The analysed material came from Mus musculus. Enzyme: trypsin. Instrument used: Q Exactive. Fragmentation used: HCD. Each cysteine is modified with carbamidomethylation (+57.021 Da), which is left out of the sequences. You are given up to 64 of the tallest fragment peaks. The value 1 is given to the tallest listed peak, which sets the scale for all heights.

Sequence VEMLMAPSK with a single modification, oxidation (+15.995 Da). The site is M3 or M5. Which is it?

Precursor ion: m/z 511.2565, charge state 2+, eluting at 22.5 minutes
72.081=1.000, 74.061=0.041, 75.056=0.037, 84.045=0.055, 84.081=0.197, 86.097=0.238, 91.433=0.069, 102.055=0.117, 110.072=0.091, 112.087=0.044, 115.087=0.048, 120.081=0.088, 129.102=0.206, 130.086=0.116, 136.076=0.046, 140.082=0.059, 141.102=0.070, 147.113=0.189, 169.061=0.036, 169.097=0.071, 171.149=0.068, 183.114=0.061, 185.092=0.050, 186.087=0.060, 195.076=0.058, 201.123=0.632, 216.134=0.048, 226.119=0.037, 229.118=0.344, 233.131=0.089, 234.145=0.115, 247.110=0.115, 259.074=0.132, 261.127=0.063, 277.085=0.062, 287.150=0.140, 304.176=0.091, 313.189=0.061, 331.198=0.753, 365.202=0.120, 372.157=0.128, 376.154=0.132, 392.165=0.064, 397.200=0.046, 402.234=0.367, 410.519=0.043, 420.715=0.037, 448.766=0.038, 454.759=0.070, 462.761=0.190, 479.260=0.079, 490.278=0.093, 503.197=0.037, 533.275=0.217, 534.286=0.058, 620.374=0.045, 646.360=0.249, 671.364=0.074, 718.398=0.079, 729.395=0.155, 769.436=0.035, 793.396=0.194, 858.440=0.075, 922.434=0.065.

Result: site M3, VEM[Oxidation]LMAPSK. What is seen for b3 at 376.154, y5 at 533.275 and y6 at 646.360 fits M3 and does not fit M5.

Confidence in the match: 0.99
Fragment matches:
mz,ion
147.11,y1
234.15,y2
331.20,y3
402.23,y4
533.28,y5
646.36,y6
793.40,y7
397.20,y7++
922.43,y8
229.12,b2
376.15,b3
129.10,y1-H2O
130.09,y1-NH3
216.13,y2-H2O
313.19,y3-H2O
729.40,y7-CH4SO
365.20,y7-CH4SO++
858.44,y8-CH4SO
201.12,a2
479.26,p-CH4SO++
141.10,int. AP-CO
169.10,int. AP
185.09,int. PS
233.13,int. M[Oxidation]L-CO
259.07,int. EM[Oxidation]-H2O
261.13,int. M[Oxidation]L
277.09,int. EM[Oxidation]
392.17,int. M[Oxidation]LM
72.08,imm(V)
84.05,imm(E-H2O)
84.08,imm(K-NH3)
86.10,imm(L/I)
102.06,imm(E)